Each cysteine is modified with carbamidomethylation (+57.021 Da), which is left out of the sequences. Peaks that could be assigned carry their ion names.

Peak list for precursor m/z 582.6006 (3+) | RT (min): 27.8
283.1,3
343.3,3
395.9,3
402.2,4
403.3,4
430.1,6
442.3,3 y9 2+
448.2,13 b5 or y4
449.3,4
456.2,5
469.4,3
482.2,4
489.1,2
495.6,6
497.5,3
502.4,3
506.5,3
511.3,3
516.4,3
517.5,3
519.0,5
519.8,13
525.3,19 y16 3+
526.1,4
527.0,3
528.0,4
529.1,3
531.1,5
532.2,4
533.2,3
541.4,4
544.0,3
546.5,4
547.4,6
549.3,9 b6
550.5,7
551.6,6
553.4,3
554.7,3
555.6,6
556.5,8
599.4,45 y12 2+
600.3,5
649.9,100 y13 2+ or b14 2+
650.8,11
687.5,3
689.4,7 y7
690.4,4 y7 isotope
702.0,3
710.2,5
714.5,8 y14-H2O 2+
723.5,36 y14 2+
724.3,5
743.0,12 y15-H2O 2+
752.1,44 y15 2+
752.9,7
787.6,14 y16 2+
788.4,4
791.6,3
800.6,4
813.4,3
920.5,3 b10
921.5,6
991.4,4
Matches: {"GDAGFTGEQGHPGSPGFK": 0.99}
Modified residues: none
Chemical formula: C76H108N22O26
Calculated mass: 1744.7805 Da
Explained intensity: 60%
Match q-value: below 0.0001
Source protein: Collagen alpha-2(IV) chain (COL4A2, P08572)
Species: Homo sapiens
Precursor neutral mass: 1744.780 Da
Residues the ladder does not order: G1-D2, F5-T6, G7-Q9, P12-K18

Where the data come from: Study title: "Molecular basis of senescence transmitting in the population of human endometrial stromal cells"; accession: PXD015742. In terms of species, the sample is from Homo sapiens. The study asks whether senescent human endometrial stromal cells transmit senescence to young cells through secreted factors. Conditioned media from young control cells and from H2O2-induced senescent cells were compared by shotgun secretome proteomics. Conditions of this sample: strain: endometrial stromal cells from menstrual blood; material: conditioned medium (secretome); treatment: sublethal H2O2 oxidative stress (senescent); time: 7 days after oxidative stress; medium: serum-free DMEM/F12, 16 h conditioning. Proteins were subjected to digestion with trypsin. MS/MS acquired on LTQ Orbitrap Velos. Fragment m/z values are accurate only to about 0.5.